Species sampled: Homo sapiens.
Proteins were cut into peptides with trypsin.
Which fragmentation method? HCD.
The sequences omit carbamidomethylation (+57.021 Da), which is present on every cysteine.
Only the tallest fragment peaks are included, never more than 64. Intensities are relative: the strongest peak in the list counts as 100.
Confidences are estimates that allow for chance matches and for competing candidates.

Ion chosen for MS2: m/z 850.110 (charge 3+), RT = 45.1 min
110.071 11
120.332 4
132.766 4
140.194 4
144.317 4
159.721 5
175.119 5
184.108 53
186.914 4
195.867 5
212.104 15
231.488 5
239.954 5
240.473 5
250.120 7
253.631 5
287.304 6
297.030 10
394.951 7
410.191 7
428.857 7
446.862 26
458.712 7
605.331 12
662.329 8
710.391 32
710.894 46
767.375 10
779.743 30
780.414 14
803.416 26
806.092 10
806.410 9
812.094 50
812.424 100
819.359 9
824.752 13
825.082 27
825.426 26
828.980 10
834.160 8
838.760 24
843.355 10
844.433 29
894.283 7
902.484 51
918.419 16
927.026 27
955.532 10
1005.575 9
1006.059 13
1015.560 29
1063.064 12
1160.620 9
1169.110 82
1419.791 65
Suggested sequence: NPPDDTGPVHVPLGHIVANEKWR, probability 90%
Modifications: none
Monoisotopic mass: 2547.2983 Da
Cleavages seen: 10 of 22
Annotation: Imm-H at 110.071; y1 at 175.119; a2 at 184.108; b2 at 212.104; y10 2+ at 605.331; y12 2+ at 710.391; y12 2+ iso1 at 710.894; b15 2+ at 767.375; y21 3+ at 779.743; y6 at 803.416; y22 3+ at 812.094; y22 3+ iso1 at 812.424; precursor-NH3 3+ at 844.433; y7 at 902.484; y18 2+ at 1005.575; y8 at 1015.560; y19 2+ at 1063.064; y21 2+ at 1169.110; y12 at 1419.791